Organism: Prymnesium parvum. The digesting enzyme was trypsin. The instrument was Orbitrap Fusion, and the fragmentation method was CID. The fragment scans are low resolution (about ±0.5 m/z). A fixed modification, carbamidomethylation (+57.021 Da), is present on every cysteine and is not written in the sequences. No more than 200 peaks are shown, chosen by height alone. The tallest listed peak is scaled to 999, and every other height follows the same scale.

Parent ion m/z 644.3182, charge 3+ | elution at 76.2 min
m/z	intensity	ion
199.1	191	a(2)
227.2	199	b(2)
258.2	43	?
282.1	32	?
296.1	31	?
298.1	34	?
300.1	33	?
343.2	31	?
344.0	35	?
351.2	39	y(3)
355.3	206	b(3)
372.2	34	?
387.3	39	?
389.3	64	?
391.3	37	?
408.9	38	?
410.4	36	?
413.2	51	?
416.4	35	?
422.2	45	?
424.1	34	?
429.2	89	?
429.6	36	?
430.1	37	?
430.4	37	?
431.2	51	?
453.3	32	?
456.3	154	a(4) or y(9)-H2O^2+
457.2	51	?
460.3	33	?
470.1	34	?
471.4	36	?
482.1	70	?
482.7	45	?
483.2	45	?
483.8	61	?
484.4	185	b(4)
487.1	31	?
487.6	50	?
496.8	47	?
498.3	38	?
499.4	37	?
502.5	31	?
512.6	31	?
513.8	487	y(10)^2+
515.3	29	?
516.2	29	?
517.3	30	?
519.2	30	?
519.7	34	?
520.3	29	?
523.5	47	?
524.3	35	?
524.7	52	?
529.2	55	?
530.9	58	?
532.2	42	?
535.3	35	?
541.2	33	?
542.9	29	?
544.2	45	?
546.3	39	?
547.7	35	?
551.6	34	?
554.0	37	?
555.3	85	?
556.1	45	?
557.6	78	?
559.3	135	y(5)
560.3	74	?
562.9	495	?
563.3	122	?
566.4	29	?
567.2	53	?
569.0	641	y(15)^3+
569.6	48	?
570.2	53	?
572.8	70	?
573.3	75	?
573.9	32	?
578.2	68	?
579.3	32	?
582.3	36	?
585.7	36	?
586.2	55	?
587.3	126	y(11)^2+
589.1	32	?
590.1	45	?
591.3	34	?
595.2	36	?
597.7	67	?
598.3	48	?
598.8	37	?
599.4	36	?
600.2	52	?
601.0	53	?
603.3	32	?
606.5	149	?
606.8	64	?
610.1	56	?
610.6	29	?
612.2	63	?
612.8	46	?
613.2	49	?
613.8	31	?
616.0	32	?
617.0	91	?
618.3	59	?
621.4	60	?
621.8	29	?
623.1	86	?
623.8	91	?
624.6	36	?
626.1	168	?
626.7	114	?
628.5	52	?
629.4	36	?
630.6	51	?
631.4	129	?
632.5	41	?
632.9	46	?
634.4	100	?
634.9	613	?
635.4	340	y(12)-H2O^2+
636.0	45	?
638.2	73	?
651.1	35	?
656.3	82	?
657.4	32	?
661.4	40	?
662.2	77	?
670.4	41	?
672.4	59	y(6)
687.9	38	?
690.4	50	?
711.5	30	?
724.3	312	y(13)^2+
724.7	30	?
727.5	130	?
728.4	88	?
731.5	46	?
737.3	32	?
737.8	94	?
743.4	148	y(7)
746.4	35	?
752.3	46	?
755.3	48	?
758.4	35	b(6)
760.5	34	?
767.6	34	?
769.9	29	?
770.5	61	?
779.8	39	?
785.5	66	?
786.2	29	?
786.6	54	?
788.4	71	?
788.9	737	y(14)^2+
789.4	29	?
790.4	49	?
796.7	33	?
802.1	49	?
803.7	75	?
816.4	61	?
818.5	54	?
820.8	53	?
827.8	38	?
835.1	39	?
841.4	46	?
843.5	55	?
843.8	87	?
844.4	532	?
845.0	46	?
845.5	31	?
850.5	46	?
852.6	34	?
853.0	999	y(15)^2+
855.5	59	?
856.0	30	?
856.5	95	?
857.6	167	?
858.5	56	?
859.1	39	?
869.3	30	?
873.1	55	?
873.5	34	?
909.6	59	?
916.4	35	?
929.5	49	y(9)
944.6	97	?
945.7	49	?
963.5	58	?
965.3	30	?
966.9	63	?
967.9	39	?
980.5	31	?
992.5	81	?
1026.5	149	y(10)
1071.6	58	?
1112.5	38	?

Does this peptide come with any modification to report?
Yes. Reportable: oxidation on M16.

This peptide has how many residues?
Its length is 17 residues.

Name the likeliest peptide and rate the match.
LLQECNFPSVAIHAGM(+15.99)K, almost certain, 99%

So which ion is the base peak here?
Ion y(15)^2+ is the peak at m/z 853.0: the last 15 residues (QECNFPSVAIHAGMK), charge 2+.